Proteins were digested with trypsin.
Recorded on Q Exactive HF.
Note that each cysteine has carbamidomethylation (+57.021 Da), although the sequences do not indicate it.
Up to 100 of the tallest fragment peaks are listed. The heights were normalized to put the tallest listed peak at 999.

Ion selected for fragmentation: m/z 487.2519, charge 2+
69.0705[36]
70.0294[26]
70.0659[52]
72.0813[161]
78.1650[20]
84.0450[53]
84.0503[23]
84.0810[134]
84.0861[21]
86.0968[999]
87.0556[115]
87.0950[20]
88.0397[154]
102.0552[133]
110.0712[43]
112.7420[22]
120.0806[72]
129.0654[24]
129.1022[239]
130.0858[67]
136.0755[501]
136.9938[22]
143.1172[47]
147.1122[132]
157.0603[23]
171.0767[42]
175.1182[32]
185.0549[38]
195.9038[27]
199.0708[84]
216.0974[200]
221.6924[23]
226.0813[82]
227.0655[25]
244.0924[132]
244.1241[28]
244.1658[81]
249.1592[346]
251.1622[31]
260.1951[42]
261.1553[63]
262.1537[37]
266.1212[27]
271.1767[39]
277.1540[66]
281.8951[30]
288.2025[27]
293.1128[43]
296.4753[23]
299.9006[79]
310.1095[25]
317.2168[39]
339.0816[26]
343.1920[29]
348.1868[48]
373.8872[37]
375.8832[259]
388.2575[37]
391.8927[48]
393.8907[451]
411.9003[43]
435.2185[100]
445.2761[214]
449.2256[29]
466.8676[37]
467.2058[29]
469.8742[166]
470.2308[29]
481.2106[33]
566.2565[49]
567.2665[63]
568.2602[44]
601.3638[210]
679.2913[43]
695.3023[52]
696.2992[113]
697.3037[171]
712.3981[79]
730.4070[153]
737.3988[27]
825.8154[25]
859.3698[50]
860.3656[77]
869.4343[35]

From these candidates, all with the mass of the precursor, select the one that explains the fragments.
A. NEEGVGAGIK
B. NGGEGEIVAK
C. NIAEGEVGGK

Chosen: A (NEEGVGAGIK).

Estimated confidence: 99%
Annotation:
72.0813: Imm-V
84.0450: Imm-E-H2O
84.0810: Imm-K-NH3
86.0968: Imm-L/I
87.0556: a1
102.0552: Imm-E
129.1022: y1-H2O
130.0858: y1-NH3
147.1122: y1
216.0974: a2
226.0813: b2-H2O
227.0655: b2-NH3
244.0924: b2
260.1951: y2
317.2168: y3
388.2575: y4
445.2761: y5
601.3638: y7
696.2992: b8-H2O
712.3981: y8-H2O
730.4070: y8
Likely also present: IYEMSSNK [z=2] - y2 261.1553, b2 277.1540, y3 348.1868, y4 435.2185, y5 566.2565, y6 695.3023